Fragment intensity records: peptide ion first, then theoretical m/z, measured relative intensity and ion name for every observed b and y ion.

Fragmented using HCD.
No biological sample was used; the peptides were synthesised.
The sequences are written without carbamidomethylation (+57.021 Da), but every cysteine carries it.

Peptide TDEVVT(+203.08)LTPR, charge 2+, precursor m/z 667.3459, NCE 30
m/z=175.12, ab=2, ann=y1
m/z=217.08, ab=61, ann=b2
m/z=272.17, ab=30, ann=y2
m/z=346.12, ab=100, ann=b3
m/z=373.22, ab=43, ann=y3
m/z=445.19, ab=61, ann=b4
m/z=486.30, ab=35, ann=y4
m/z=544.26, ab=13, ann=b5

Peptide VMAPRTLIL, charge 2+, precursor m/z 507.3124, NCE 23
m/z=132.10, ab=24, ann=y1
m/z=231.12, ab=47, ann=b2
m/z=245.19, ab=13, ann=y2
m/z=302.15, ab=18, ann=b3
m/z=356.74, ab=2, ann=y6 2+
m/z=385.22, ab=13, ann=b7 2+
m/z=392.26, ab=7, ann=y7 2+
m/z=441.77, ab=13, ann=b8 2+
m/z=457.78, ab=3, ann=y8 2+
m/z=615.42, ab=1, ann=y5
m/z=656.35, ab=1, ann=b6
m/z=712.47, ab=53, ann=y6
m/z=769.44, ab=39, ann=b7
m/z=783.51, ab=100, ann=y7
m/z=882.52, ab=40, ann=b8
m/z=914.55, ab=19, ann=y8

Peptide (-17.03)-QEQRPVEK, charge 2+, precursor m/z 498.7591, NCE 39
m/z=147.11, ab=69, ann=y1
m/z=241.08, ab=22, ann=b2
m/z=263.12, ab=22, ann=b4 2+
m/z=276.16, ab=21, ann=y2
m/z=369.14, ab=15, ann=b3
m/z=375.22, ab=3, ann=y3
m/z=378.72, ab=7, ann=y6 2+
m/z=472.28, ab=16, ann=y4
m/z=525.24, ab=100, ann=b4
m/z=622.29, ab=14, ann=b5
m/z=628.38, ab=14, ann=y5
m/z=721.36, ab=62, ann=b6
m/z=756.44, ab=4, ann=y6
m/z=850.41, ab=69, ann=b7

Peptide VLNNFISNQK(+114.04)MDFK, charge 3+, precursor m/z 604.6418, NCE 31
m/z=147.11, ab=28, ann=y1
m/z=213.16, ab=51, ann=b2
m/z=294.18, ab=76, ann=y2
m/z=327.20, ab=7, ann=b3
m/z=409.21, ab=23, ann=y3
m/z=441.25, ab=8, ann=b4
m/z=455.73, ab=3, ann=y6 2+
m/z=512.75, ab=5, ann=y7 2+
m/z=540.25, ab=37, ann=y4
m/z=556.26, ab=23, ann=y8 2+
m/z=588.31, ab=21, ann=b5
m/z=612.81, ab=13, ann=y9 2+
m/z=686.34, ab=14, ann=y10 2+
m/z=701.40, ab=4, ann=b6
m/z=743.36, ab=21, ann=y11 2+
m/z=782.39, ab=28, ann=y5
m/z=800.38, ab=35, ann=y12 2+
m/z=856.92, ab=14, ann=y13 2+
m/z=910.45, ab=17, ann=y6
m/z=1024.49, ab=24, ann=y7
m/z=1111.52, ab=100, ann=y8
m/z=1224.60, ab=31, ann=y9
m/z=1371.67, ab=10, ann=y10

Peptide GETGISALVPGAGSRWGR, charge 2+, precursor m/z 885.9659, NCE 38
m/z=175.12, ab=32, ann=y1
m/z=187.07, ab=26, ann=b2
m/z=232.14, ab=4, ann=y2
m/z=288.12, ab=12, ann=b3
m/z=345.14, ab=31, ann=b4
m/z=418.22, ab=20, ann=y3
m/z=458.22, ab=15, ann=b5
m/z=472.25, ab=57, ann=y9 2+
m/z=521.78, ab=16, ann=y10 2+
m/z=545.26, ab=4, ann=b6
m/z=578.32, ab=7, ann=y11 2+
m/z=613.84, ab=8, ann=y12 2+
m/z=616.29, ab=22, ann=b7
m/z=657.36, ab=15, ann=y13 2+
m/z=729.38, ab=11, ann=b8
m/z=742.41, ab=9, ann=y15 2+
m/z=792.93, ab=24, ann=y16 2+
m/z=846.43, ab=4, ann=y8
m/z=943.49, ab=100, ann=y9
m/z=982.52, ab=9, ann=b11
m/z=1042.55, ab=20, ann=y10
m/z=1155.64, ab=14, ann=y11
m/z=1226.68, ab=14, ann=y12
m/z=1313.71, ab=11, ann=y13

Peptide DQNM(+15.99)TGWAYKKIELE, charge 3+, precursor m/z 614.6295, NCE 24
m/z=148.06, ab=10, ann=y1
m/z=244.09, ab=39, ann=b2
m/z=261.14, ab=6, ann=y2
m/z=358.14, ab=4, ann=b3
m/z=461.77, ab=2, ann=y7 2+
m/z=497.28, ab=7, ann=y8 2+
m/z=505.17, ab=4, ann=b4
m/z=590.32, ab=3, ann=y9 2+
m/z=618.83, ab=13, ann=y10 2+
m/z=631.37, ab=1, ann=y5
m/z=669.36, ab=19, ann=y11 2+
m/z=742.88, ab=19, ann=y12 2+
m/z=791.37, ab=7, ann=b13 2+
m/z=799.90, ab=100, ann=y13 2+
m/z=847.91, ab=3, ann=b14 2+
m/z=922.52, ab=2, ann=y7
m/z=993.56, ab=1, ann=y8

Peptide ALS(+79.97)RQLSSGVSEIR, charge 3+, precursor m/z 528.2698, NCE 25
m/z=175.12, ab=8, ann=y1
m/z=185.13, ab=22, ann=b2
m/z=252.64, ab=6, ann=y4 2+
m/z=288.20, ab=19, ann=y2
m/z=302.18, ab=6, ann=y5 2+
m/z=374.20, ab=2, ann=y7 2+
m/z=417.25, ab=10, ann=y3
m/z=490.73, ab=4, ann=b9 2+
m/z=504.28, ab=97, ann=y4
m/z=603.35, ab=14, ann=y5
m/z=660.37, ab=23, ann=y6
m/z=699.84, ab=100, ann=y12 2+
m/z=747.40, ab=8, ann=y7
m/z=756.38, ab=4, ann=y13 2+
m/z=980.46, ab=7, ann=b9